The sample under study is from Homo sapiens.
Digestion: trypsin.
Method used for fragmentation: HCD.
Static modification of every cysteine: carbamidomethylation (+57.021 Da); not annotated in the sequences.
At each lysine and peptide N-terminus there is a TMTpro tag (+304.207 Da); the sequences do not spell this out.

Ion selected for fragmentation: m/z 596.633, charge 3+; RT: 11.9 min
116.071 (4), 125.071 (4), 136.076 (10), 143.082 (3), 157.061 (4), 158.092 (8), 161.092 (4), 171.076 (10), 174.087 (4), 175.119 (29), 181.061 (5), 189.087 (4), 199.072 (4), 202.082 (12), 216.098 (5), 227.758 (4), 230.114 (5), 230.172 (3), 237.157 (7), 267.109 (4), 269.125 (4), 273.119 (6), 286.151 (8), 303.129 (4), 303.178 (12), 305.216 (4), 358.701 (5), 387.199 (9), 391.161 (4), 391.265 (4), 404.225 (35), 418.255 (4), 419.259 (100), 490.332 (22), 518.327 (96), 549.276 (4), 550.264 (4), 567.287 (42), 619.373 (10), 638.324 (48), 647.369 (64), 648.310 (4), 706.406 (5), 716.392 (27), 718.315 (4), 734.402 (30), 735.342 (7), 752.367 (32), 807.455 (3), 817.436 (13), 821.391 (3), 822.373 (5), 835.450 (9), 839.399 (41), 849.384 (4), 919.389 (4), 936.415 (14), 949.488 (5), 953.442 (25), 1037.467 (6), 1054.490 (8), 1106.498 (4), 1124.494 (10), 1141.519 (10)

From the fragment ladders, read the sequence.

The precursor at m/z 596.633 with charge 3+ has a neutral mass of 1786.877 Da.

y series (read from the C-terminus; start 19.018, water plus a proton):
y1 175.119: +156.101 = R
y2 303.178: +128.059 = Q
y3 404.225: +101.047 = T
y4 567.287: +163.062 = Y
y5 638.324: +71.037 = A
y6 752.367: +114.043 = N
y7 839.399: +87.032 = S
y8 953.442: +114.043 = N
y9 1054.490: +101.048 = T
y10 1141.519: +87.029 = S
Remaining mass between the last y ion and MH+: 646.37 = a gap, not read here

b ions read from the N-terminal end; the starting point is a proton (1.007):
b1 419.259: +418.252 = N with the terminal +304.21
b2 518.327: +99.068 = V
b3 647.369: +129.042 = E
b4 734.402: +87.033 = S
b5 835.450: +101.048 = T
b6 949.488: +114.038 = N

The spectrum matches NVESTNSNAYTQR, whose calculated mass is 1786.877 Da.

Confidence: almost certain
Fragment ions:
b1: 419.259
b2: 518.327
b3: 647.369
y5: 638.324
y4: 567.287
y7: 839.399
y3: 404.225
y6: 752.367
b4: 734.402
y1: 175.119
b4-H2O: 716.392
y8: 953.442
a2: 490.332
y8-NH3: 936.415
b5-H2O: 817.436
y2: 303.178
internal-NS: 202.082
y10-NH3: 1124.494
a3: 619.373
y10: 1141.519
internal-ST-H2O: 171.076
immonium Y: 136.076
b5: 835.450
y3-NH3: 387.199
y1-NH3: 158.092
y2-NH3: 286.151
y9: 1054.490
y6-NH3: 735.342
internal-SNA: 273.119
y9-NH3: 1037.467
a4: 706.406
y7-NH3: 822.373
internal-TQ: 230.114
b6: 949.488
internal-TN: 216.098
internal-ST-CO: 161.092
cleaved tag: 305.216
y4-H2O: 549.276
internal-NS-CO: 174.087
a1: 391.265
internal-ST: 189.087
internal-STN: 303.129
y4-NH3: 550.264
y7-H2O: 821.391
a5: 807.455